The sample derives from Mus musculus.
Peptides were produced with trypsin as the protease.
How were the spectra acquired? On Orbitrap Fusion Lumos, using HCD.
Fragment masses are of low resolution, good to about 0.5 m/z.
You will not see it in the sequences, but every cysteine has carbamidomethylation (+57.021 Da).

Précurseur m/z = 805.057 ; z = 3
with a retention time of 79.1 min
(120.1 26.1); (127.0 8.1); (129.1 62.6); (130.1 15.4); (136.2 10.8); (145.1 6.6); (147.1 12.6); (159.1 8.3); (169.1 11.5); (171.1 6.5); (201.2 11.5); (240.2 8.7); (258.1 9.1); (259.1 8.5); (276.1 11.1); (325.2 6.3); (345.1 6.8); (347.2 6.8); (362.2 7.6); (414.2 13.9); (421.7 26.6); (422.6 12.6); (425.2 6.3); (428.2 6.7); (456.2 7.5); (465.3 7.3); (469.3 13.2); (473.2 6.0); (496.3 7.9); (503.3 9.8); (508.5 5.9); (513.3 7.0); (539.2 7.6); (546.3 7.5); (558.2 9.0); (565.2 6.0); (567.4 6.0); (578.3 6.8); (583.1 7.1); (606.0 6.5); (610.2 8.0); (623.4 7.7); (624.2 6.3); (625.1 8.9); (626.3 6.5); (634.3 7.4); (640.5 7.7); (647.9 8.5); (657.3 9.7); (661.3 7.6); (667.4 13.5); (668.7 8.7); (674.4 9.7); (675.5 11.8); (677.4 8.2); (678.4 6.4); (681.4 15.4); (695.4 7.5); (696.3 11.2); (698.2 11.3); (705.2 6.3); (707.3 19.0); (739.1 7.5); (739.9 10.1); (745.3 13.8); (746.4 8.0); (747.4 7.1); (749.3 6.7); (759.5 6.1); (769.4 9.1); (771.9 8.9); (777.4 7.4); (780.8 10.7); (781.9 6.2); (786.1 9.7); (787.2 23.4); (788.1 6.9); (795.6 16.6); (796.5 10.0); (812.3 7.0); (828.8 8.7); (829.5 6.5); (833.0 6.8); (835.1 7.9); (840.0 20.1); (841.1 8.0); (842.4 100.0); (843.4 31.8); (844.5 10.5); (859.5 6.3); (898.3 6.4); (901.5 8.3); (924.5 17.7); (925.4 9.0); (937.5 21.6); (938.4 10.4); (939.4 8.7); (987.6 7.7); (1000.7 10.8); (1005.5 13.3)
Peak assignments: imm(F) 120.1, y1 147.1, b2 258.1, y3 347.2, y8(2+) 421.7, y9(2+) 503.3, y5 546.3, b6-18 or b11-18(2+) 558.2, b7-18 or y6-17 657.3, y6 674.4, y7 745.3, y7 M+1 746.4, y8 842.4, y8 M+1 843.4, y9 1005.5
Best hit: EKGSSSVEEEAFQYPAQQASLK
Match confidence: 99%
Not ruled out: n/a
Elemental formula: C104H161N27O39; Calculated mass: 2412.1445 Da; Intensity explained: 26%; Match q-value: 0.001; Protein: High mobility group protein 2-like 1 (Hmgxb4, Q80Y32); Location: 200-221; Organism: Mus musculus